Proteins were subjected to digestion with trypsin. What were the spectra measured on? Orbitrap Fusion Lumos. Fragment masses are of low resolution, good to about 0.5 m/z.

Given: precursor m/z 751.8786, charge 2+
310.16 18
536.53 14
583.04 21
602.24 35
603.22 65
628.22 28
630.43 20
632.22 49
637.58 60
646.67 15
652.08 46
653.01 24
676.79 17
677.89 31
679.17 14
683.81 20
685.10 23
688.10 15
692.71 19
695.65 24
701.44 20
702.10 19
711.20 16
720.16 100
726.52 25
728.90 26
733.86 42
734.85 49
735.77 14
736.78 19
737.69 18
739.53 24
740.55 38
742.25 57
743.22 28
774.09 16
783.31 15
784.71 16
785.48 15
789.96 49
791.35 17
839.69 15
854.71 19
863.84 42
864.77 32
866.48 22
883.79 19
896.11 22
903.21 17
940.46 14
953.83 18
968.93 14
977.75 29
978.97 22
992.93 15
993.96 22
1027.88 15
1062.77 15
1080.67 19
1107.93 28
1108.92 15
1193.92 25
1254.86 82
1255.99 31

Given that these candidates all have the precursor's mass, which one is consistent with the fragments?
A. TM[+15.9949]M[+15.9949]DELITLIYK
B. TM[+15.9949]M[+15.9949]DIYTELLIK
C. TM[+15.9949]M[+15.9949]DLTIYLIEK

It's A: TM[+15.9949]M[+15.9949]DELITLIYK.

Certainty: 99%
Labelled peaks: y4 at 536.53, y5 +T at 637.58, y7 +LI at 863.84, y8 +E at 992.93, y9 +D at 1107.93, y10 +M[+15.9949] at 1254.86, y10++ at 628.22, b7 at 866.48, b9 +TL at 1080.67, b10 +I at 1193.92, b9-H2O at 1062.77, y9 iso1 at 1108.92, y10 iso1 at 1255.99